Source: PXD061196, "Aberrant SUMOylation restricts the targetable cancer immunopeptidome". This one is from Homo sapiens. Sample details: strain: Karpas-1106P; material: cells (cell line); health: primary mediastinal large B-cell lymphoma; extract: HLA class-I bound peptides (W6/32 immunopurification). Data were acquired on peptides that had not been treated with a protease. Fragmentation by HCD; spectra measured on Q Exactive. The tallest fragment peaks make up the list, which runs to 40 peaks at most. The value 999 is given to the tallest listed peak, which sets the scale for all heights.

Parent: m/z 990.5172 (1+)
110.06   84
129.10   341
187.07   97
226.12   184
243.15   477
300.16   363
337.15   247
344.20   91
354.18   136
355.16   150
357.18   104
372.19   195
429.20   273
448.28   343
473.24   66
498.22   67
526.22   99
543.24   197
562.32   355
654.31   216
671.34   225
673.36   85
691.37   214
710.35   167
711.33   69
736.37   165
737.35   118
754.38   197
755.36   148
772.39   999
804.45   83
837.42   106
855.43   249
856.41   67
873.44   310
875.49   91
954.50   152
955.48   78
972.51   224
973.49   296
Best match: DAIENKTTV (confidence 0.99)
PTMs: none | Monoisotopic mass: 989.5029 Da | Bonds covered: 8 of 8 | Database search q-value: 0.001 | From protein: Guanine nucleotide-binding protein-like 3-like protein (GNL3L, Q9NVN8) | Organism: Homo sapiens | Neutral mass: 989.510 Da | Order not shown by the fragments: none
Fragment ions:
| m/z | ion |
|---|---|
| 187.07 | b2 |
| 243.15 | int(NK) |
| 300.16 | b3 |
| 344.20 | int(NKT) |
| 354.18 | int(ENK-H2O) |
| 357.18 | int(IEN) |
| 372.19 | int(ENK) |
| 429.20 | b4 |
| 448.28 | y4 |
| 473.24 | int(ENKT) |
| 526.22 | b5-NH3 |
| 543.24 | b5 |
| 562.32 | y5 |
| 654.31 | b6-NH3 |
| 671.34 | b6 |
| 673.36 | y6-H2O |
| 691.37 | y6 |
| 754.38 | b7-H2O |
| 755.36 | b7-NH3 |
| 772.39 | b7 |
| 804.45 | y7 |
| 855.43 | b8-H2O |
| 856.41 | b8-NH3 |
| 873.44 | b8 |
| 875.49 | y8 |
| 972.51 | precursor-H2O |
| 973.49 | precursor-NH3 |